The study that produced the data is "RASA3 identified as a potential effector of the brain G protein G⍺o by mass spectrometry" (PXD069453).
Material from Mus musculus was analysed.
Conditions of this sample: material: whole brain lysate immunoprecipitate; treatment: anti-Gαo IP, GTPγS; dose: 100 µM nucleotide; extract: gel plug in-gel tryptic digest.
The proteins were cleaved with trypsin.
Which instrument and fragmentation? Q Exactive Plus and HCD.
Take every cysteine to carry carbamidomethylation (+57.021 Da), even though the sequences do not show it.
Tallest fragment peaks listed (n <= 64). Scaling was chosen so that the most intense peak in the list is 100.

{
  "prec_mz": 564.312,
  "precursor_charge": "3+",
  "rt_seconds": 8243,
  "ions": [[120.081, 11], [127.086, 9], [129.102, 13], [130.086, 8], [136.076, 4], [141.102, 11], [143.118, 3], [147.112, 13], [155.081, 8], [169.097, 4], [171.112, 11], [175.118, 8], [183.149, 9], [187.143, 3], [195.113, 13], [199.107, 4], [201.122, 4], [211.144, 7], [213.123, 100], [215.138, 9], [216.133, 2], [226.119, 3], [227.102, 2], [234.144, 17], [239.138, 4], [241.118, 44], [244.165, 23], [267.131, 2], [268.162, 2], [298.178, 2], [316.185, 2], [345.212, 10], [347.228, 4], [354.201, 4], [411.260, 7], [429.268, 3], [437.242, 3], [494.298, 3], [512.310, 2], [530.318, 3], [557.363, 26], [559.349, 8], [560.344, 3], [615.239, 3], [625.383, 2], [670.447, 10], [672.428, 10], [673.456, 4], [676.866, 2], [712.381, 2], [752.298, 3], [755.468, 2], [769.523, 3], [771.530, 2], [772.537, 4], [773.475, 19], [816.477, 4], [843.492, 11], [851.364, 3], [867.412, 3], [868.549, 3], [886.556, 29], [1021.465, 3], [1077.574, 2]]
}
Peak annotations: 147.112 [y1], 234.144 [y2], 347.228 [y3], 557.363 [y5], 670.447 [y6], 769.523 [y7], 676.866 [y12 2+], 712.381 [y13 2+], 171.112 [b2], 268.162 [b3], 1021.465 [b10], 129.102 [y1-H2O], 130.086 [y1-NH3], 216.133 [y2-H2O], 143.118 [a2]
Interpretation: LGPAAEMDHVIPLLSK (almost certain)
Mods: none
Bond coverage: 9 of 15
From protein: Kalirin (Kalrn, A2CG49)
Residues: 1012-1027
Taxon: Mus musculus
Observed mass: 1689.914 Da